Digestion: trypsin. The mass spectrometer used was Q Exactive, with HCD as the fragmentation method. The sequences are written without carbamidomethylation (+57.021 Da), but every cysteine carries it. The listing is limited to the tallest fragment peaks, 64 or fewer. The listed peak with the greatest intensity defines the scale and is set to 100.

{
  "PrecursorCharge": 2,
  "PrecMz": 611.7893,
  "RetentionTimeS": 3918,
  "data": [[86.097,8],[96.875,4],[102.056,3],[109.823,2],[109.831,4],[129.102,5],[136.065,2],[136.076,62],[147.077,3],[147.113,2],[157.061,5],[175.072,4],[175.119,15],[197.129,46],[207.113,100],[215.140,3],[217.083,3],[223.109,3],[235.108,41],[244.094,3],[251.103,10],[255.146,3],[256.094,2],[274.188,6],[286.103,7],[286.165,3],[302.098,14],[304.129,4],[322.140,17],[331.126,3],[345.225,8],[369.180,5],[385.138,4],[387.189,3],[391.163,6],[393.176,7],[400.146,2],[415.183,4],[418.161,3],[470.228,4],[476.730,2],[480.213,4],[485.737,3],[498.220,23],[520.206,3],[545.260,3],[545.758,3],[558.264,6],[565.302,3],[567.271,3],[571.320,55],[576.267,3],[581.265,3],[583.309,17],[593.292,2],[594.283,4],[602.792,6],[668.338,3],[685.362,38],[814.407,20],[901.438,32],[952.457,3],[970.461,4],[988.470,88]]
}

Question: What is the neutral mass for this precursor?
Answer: M = (m/z − 1.00728) × 2 = 1221.564 Da.

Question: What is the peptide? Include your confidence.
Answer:
1. AYSSENPEAVR | 0.99

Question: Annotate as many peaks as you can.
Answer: 102.06 = imm(E), 136.08 = imm(Y), 147.08 = int. SS-CO, 157.06 = int. SS-H2O, 175.07 = int. SS, 175.12 = y1+, 207.11 = a2+, 217.08 = int. SE, 223.11 = int. YS-CO, 235.11 = b2+, 244.09 = int. EN, 251.10 = int. YS, 274.19 = y2+, 286.17 = y5++, 304.13 = b3-H2O+, 322.14 = b3+, 331.13 = int. SEN, 345.23 = y3+, 391.16 = b4-H2O+, 418.16 = int. SSEN, 485.74 = y9-H2O++, 520.21 = b5-H2O+, 567.27 = y10-H2O++, 571.32 = y5+, 576.27 = y10++, 668.34 = y6-NH3+, 685.36 = y6+, 814.41 = y7+, 901.44 = y8+, 970.46 = y9-H2O+, 988.47 = y9+

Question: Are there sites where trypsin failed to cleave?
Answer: None were missed.